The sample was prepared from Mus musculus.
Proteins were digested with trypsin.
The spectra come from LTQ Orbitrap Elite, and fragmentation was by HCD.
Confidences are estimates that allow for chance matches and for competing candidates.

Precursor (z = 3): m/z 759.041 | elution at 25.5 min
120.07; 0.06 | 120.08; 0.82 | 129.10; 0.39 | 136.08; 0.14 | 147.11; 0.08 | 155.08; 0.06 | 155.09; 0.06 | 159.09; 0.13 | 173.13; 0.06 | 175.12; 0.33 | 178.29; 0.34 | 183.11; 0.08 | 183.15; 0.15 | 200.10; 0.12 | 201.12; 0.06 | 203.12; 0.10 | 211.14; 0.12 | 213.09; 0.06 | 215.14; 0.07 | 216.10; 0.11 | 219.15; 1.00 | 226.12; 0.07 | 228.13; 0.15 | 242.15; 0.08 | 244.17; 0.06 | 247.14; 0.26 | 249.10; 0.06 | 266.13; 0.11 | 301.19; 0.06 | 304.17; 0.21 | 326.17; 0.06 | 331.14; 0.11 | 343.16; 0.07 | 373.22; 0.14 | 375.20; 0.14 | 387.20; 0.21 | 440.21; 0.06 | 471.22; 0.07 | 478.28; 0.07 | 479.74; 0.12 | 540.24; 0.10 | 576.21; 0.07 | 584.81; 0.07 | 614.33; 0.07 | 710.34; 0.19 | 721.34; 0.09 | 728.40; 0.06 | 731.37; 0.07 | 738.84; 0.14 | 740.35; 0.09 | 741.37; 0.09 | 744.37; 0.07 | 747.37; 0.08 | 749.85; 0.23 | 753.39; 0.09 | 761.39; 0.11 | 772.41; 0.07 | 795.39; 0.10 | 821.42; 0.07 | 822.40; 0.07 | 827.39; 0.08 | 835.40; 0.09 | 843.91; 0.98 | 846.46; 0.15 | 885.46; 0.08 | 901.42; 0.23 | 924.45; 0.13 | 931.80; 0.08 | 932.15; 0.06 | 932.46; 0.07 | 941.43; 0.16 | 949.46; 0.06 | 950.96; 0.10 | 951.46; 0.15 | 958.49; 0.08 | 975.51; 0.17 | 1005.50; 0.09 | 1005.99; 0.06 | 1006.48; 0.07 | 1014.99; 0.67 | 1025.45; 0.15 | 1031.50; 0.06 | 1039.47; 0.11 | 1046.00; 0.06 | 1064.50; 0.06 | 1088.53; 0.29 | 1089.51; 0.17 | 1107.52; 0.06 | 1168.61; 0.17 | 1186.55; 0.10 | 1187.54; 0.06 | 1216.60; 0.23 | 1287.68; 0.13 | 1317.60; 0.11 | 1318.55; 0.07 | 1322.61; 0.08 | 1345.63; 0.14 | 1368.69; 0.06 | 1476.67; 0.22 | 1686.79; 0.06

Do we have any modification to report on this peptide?
Negative.

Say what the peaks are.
{"a2": 219.15, "y14²⁺": 843.91, "immonium F": 120.08, "y18²⁺": 1014.99, "y1": 175.12, "b2": 247.14, "y10": 1216.60, "y15²⁺": 901.42, "y12": 1476.67, "b3": 304.17, "y8": 941.43, "internal PI-CO": 183.15, "internal VGA": 228.13, "y16²⁺ 13C": 951.46, "y12²⁺": 738.84, "b4": 375.20, "y11": 1345.63, "immonium Y": 136.08, "internal PI": 211.14, "y16²⁺": 950.96, "y13²⁺": 795.39, "y4": 540.24, "y14-NH3²⁺": 835.40, "y6": 740.35, "internal SI-H2O": 183.11, "y7": 827.39, "y18-NH3²⁺": 1006.48, "y8²⁺": 471.22, "internal GAVD": 343.16, "internal DPI": 326.17, "y18-H2O²⁺": 1005.99, "internal SI": 201.12, "internal DP": 213.09, "internal SI-CO": 173.13}

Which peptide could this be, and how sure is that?
FVGAVDPIMEKFNSSISYDR 99%